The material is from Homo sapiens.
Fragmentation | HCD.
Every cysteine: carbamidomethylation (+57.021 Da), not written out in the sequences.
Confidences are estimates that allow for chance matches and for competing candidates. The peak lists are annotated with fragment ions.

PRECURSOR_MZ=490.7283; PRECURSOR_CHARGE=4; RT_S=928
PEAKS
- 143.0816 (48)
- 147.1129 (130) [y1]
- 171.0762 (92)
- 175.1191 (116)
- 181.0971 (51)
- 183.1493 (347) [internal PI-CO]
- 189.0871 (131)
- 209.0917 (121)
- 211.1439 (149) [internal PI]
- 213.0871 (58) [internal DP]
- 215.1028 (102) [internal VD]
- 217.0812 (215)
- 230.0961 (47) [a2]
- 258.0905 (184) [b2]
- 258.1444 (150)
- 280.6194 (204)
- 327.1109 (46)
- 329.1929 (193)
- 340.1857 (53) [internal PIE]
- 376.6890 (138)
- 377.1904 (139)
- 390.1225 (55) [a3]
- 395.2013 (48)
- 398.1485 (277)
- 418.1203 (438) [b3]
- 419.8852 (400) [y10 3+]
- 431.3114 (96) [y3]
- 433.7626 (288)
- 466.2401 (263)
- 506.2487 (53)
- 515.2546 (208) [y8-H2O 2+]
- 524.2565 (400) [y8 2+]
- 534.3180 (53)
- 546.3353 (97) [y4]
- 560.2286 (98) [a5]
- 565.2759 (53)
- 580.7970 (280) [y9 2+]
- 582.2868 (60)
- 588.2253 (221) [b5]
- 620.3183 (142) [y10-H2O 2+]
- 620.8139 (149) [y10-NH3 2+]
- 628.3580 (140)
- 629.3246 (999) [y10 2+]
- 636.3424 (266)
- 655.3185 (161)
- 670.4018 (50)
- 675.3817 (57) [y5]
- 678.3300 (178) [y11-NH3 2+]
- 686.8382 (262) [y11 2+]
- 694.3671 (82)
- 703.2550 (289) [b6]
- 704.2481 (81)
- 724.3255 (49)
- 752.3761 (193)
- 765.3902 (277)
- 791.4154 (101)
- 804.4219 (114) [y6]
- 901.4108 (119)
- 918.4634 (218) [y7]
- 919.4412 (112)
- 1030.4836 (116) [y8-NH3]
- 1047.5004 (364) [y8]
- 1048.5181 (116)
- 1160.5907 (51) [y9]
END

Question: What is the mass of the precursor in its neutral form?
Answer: 1958.884 Da, found by subtracting 1.00728 from the m/z and multiplying the difference by 4.

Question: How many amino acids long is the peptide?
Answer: 16 residues in total.

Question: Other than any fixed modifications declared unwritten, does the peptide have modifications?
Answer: Nope.

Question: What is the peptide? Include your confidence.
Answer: PCCAVDPIENEEDRKK
How sure: very high
Could also be: none found

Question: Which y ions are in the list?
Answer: y1, y3, y4, y5, y6, y7, y8, y9, y10 and y11.

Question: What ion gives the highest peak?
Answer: mz=629.3246; ion=y10 2+; description=the last 10 residues (PIENEEDRKK), charge 2+

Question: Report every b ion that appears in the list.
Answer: b2, b3, b5 and b6.